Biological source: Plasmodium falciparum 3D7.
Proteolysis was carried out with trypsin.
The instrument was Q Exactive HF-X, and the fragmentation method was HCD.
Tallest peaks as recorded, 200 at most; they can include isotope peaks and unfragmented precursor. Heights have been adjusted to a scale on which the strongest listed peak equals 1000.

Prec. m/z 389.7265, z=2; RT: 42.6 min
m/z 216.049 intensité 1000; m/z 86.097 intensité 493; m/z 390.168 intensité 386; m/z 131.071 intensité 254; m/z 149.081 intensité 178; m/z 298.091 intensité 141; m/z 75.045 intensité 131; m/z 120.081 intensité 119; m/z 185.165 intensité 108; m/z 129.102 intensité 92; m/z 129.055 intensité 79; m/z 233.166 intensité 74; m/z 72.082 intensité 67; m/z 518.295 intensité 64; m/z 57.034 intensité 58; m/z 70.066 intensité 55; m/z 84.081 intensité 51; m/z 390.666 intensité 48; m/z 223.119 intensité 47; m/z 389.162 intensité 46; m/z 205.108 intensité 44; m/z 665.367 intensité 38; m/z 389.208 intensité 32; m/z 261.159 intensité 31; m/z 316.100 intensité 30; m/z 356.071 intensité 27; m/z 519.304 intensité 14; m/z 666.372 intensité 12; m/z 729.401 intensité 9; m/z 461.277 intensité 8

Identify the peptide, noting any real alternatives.
IFGLSNK
Estimated confidence: probable

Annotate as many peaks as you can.
Imm-K-NH3 84.081
Imm-L/I 86.097
Imm-F 120.081
y1-H2O 129.102
a2 233.166
b2 261.159
y4 461.277
b5 518.295
y6 665.367
y6 13C 666.372

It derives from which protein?
Prohibitin (PF3D7_1014700, Q8IJP8), residues 76 to 82.

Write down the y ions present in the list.
y4 and y6.